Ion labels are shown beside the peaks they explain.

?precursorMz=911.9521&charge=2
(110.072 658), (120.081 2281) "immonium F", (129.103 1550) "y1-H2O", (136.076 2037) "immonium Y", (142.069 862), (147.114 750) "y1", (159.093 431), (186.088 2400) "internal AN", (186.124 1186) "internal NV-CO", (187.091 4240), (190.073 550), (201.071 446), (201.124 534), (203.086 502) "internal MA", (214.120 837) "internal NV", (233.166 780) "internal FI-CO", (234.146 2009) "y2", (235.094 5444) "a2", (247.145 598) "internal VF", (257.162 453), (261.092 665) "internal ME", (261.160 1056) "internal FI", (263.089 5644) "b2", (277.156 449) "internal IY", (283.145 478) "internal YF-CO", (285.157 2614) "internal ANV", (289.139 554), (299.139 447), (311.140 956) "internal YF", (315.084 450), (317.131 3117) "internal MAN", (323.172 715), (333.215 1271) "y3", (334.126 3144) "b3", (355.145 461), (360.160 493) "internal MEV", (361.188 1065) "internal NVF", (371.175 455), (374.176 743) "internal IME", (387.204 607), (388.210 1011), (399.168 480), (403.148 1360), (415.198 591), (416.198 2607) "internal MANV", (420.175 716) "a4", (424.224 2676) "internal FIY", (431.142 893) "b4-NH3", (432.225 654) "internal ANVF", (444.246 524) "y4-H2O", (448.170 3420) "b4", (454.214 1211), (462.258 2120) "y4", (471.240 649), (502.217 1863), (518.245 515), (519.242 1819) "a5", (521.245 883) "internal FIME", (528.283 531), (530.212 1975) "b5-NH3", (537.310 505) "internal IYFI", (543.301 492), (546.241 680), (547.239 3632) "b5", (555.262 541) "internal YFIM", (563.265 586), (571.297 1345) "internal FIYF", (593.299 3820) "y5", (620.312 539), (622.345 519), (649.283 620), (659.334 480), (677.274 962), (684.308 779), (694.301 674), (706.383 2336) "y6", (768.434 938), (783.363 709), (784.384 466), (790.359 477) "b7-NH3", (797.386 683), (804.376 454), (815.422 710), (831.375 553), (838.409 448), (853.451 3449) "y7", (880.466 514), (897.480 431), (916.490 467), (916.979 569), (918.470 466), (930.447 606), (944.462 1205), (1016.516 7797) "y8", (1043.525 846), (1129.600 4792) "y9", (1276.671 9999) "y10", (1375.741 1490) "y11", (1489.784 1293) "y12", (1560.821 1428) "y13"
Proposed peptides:
  MMANVFIYFIMEVSK (high, 99%)
Modified residues: none; Chemical formula: C85H131N17O21S3; Theoretical neutral mass: 1821.8868 Da; Intensity explained: 74%; Source protein: N-acetyllactosaminide beta-1,3-N-acetylglucosaminyltransferase 2 (B3GNT2, Q9NY97); Location: 15-29; Measured neutral mass: 1821.890 Da; Residues the ladder does not order: none

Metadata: Species: Homo sapiens. Peptide fragmentation: HCD.